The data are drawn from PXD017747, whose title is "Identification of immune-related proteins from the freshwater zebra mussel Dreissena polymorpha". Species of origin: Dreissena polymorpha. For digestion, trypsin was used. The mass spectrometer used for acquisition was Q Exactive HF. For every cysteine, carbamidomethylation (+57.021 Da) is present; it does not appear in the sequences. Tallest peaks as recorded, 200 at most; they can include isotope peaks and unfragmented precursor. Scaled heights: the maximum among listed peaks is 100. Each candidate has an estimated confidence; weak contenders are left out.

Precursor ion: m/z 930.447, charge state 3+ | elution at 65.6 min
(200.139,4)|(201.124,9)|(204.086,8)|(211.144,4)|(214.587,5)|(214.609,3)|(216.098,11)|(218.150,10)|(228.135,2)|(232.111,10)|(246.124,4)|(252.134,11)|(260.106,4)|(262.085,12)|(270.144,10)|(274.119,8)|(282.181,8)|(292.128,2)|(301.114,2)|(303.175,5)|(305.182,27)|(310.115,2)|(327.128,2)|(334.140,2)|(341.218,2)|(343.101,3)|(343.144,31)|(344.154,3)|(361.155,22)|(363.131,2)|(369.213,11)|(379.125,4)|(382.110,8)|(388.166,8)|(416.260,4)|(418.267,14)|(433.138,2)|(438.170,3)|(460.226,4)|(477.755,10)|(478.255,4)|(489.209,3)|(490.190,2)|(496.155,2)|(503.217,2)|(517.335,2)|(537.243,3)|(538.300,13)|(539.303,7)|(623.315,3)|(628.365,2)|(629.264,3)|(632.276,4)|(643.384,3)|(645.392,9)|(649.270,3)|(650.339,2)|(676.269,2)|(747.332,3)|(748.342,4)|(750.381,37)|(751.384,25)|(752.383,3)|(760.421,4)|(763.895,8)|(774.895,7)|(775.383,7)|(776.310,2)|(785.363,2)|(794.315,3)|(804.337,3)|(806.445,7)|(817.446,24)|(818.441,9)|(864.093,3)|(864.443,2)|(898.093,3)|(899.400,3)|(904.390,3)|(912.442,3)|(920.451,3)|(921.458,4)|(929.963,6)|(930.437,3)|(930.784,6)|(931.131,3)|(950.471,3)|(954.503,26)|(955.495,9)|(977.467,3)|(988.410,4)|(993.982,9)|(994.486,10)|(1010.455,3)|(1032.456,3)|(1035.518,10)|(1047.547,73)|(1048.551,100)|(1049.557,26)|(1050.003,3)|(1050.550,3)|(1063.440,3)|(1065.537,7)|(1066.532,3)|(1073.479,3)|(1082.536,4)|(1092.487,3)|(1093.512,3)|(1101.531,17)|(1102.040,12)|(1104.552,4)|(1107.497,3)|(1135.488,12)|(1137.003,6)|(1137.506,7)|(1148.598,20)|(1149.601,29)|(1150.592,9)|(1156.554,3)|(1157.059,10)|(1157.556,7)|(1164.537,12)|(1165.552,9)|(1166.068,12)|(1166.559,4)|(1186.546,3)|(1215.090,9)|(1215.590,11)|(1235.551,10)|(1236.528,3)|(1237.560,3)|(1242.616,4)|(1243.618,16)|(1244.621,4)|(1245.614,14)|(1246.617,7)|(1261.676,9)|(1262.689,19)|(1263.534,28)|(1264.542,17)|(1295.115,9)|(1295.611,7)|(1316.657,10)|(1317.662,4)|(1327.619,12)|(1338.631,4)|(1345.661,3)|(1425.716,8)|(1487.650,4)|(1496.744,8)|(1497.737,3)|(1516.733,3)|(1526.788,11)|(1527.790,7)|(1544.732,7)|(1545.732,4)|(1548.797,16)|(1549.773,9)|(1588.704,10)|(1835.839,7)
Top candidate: unknown
Observed mass: 2788.319 Da